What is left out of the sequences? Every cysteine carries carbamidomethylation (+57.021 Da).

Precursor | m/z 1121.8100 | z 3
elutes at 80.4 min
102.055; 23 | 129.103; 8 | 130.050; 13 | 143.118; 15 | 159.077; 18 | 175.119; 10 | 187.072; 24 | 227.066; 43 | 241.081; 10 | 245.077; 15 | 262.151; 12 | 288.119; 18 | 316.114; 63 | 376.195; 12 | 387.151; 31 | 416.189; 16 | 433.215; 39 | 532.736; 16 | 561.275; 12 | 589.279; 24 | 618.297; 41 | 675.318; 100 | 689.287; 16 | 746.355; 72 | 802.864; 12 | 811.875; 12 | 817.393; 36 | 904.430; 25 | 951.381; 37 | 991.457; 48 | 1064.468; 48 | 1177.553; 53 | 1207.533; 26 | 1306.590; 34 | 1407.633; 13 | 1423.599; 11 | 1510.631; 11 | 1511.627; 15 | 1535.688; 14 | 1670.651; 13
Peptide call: RGSDASDFDLLETQSACSDTSESSAAGGQGNSR
ID confidence: 99%
Molecular formula: C130H207N43O60S; Calculated mass: 3362.4189 Da; Precursor mass error: -3.2 ppm; Matched intensity: 78%; Cleavages seen: 23 of 32; Measured neutral mass: 3362.408 Da
Peak labels:
102.055; 23 imm E | 129.103; 8 ? | 130.050; 13 ? | 143.118; 15 ? | 159.077; 18 int. AS | 175.119; 10 y1 | 187.072; 24 int. DA | 227.066; 43 ? | 241.081; 10 ? | 245.077; 15 ? | 262.151; 12 y2 | 288.119; 18 ? | 316.114; 63 ? | 376.195; 12 y3 | 387.151; 31 ? | 416.189; 16 b4 | 433.215; 39 y4 | 532.736; 16 b10²⁺ | 561.275; 12 y5 | 589.279; 24 b11²⁺ | 618.297; 41 y6 | 675.318; 100 y7 | 689.287; 16 b7 | 746.355; 72 y8 | 802.864; 12 b15-H2O²⁺ | 811.875; 12 b15²⁺ | 817.393; 36 y9 | 904.430; 25 y10 | 951.381; 37 b9 | 991.457; 48 y11 | 1064.468; 48 b10 | 1177.553; 53 b11 | 1207.533; 26 y13 | 1306.590; 34 b12 | 1407.633; 13 b13 | 1423.599; 11 y15 | 1510.631; 11 y16 | 1511.627; 15 y16 M+1 | 1535.688; 14 b14 | 1670.651; 13 ?

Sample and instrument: The sample was obtained from Homo sapiens. The sample: strain: K562; material: cytoplasmic fraction; extract: total protein; method: nanoLC-MS/MS Q Exactive Plus, data-dependent. Digestion of the proteins employed trypsin. MS2 fragmentation method: HCD.